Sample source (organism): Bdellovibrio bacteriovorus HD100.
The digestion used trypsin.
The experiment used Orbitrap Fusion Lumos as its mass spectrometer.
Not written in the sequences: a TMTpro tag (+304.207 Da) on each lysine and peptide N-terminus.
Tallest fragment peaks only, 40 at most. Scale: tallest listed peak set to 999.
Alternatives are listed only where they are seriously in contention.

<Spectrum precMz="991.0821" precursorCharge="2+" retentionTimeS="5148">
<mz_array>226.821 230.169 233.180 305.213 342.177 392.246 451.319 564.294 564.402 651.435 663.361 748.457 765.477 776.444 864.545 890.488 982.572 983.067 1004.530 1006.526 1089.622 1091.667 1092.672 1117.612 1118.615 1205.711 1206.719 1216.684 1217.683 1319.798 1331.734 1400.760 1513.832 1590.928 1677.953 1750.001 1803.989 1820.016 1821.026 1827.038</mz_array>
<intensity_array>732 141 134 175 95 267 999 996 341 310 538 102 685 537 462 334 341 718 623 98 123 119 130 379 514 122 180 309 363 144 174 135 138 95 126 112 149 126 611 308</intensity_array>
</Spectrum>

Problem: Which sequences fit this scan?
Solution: {"SGDVLNNIVNSIK": 0.99}

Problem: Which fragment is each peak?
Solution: 451.319: y1 | 564.294: b3 | 983.067: precursor-NH3++ iso1 | 765.477: y4 | 1004.530: b7 | 663.361: b4 | 776.444: b5 | 1118.615: b8 iso1 | 864.545: y5 | 1117.612: b8 | 1217.683: b9 iso1 | 564.402: y2 | 982.572: precursor-NH3++ | 890.488: b6 | 651.435: y3 | 1216.684: b9 | 392.246: b1 | 1206.719: y8 iso1 | 305.213: intact tag | 1092.672: y7 iso1 | 1089.622: a8 | 1205.711: y8 | 1091.667: y7 | 748.457: y4-NH3 | 342.177: internal LNN

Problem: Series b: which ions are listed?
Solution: b1, b3, b4, b5, b6, b7, b8 and b9.

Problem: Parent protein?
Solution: Chemotaxis protein (Bd0663, Q6MQ24), residues 399 to 411.

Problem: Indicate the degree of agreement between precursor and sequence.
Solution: The error is -0.2 ppm relative to the theoretical m/z of 991.0823.

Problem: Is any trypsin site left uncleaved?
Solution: Zero.